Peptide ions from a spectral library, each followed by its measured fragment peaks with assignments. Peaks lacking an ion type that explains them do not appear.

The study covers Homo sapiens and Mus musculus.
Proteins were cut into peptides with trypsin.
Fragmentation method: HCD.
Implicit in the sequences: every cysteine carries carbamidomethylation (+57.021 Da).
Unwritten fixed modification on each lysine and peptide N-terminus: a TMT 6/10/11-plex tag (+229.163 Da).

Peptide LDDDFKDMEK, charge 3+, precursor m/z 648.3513
120.080/78 <imm. F> | 230.169/999 <intact tag> | 315.259/147 <a1> | 343.254/167 <b1> | 376.275/373 <y1>
458.281/251 <b2> | 505.318/111 <y2> | 573.307/270 <b3> | 628.361/715 <y6^2> | 636.357/440 <y3>
654.349/315 <b7^2> | 685.873/147 <y7^2> | 688.336/572 <b4> | 743.386/180 <y8^2> | 751.386/139 <y4>
784.391/115 <b9^2> | 800.897/74 <y9^2> | 801.400/86 <y9^2 isotope>
Confidence: 99%

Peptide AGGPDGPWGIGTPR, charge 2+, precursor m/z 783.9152
112.086/24 <imm. R-NH3> | 158.092/37 <y1-NH3> | 175.119/130 <y1> | 230.170/860 <intact tag> | 255.145/302 <y2-NH3>
256.144/37 <PW-CO internal> | 270.108/24 <GPD internal> | 272.171/169 <y2> | 273.212/216 <a1> | 284.137/22 <PW internal>
301.207/246 <b1> | 330.234/39 <a2> | 341.160/38 <GPW internal> | 358.228/164 <b2> | 387.256/47 <a3>
398.184/49 <GPWG internal> | 412.226/22 <y4-H2O> | 415.250/201 <b3> | 430.239/71 <y4> | 511.266/39 <PWGIG internal>
543.328/32 <y5> | 600.349/109 <y6> | 627.328/711 <b5> | 684.352/242 <b6> | 774.909/110 <prec-H2O^2>
781.400/33 <b7> | 883.475/57 <y8> | 922.486/74 <y9-H2O> | 939.487/53 <a8> | 940.496/999 <y9>
967.479/63 <b8> | 996.503/25 <a9> | 1024.501/162 <b9> | 1109.592/31 <a10> | 1137.594/52 <b10>
1152.574/55 <y11> | 1194.610/40 <b11> | 1209.595/46 <y12> | 1266.617/118 <y13>
Confidence: 99%